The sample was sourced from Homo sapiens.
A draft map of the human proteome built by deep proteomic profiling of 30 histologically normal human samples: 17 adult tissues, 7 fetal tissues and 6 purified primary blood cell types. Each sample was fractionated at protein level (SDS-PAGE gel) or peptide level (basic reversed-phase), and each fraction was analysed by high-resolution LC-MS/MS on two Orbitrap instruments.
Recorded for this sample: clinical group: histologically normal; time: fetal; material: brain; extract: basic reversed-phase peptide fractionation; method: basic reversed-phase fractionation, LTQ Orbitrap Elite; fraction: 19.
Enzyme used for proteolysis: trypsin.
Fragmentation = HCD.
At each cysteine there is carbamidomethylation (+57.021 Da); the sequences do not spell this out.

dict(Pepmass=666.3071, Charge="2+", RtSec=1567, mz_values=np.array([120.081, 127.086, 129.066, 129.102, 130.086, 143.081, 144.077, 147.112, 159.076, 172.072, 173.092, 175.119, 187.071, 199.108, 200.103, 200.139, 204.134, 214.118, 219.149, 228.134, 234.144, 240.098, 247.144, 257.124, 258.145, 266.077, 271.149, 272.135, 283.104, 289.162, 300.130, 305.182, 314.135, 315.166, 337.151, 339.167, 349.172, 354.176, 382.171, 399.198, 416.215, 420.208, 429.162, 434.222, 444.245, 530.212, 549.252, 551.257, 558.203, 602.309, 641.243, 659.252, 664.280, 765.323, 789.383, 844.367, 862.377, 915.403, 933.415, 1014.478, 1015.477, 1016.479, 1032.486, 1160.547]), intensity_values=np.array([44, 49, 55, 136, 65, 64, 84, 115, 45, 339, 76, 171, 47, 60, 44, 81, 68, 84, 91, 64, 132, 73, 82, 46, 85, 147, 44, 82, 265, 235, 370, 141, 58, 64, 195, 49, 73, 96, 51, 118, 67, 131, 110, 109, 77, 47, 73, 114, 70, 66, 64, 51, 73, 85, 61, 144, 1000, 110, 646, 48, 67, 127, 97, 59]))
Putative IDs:
* (carb)-QQVAPTDDETGK [almost certain]
PTMs: carbamylation on the N-terminus; Theoretical neutral mass: 1330.6001 Da; Cleavages seen: 11 of 11; From protein: Spectrin alpha chain, non-erythrocytic 1 (SPTAN1, Q13813); Protein positions: 958-969; Measured neutral mass: 1330.600 Da; Order not shown by the fragments: none
Peak annotations:
129.10	y1-H2O+
130.09	y1-NH3+
144.08	a1+
147.11	y1+
159.08	int(TG)
172.07	b1+
199.11	int(PT)
200.14	int(QV-CO)
204.13	y2+
228.13	int(QV)
272.14	a2+
283.10	b2-NH3+
300.13	b2+
305.18	y3+
314.14	int(PTD)
382.17	b3-NH3+
399.20	b3+
416.22	y4-H2O+
429.16	int(PTDD)
434.22	y4+
549.25	y5+
558.20	int(PTDDE)
659.25	int(PTDDET)
664.28	y6+
765.32	y7+
844.37	y8-H2O+
862.38	y8+
915.40	y9-H2O+
933.42	y9+
1014.48	y10-H2O+
1032.49	y10+
1160.55	y11+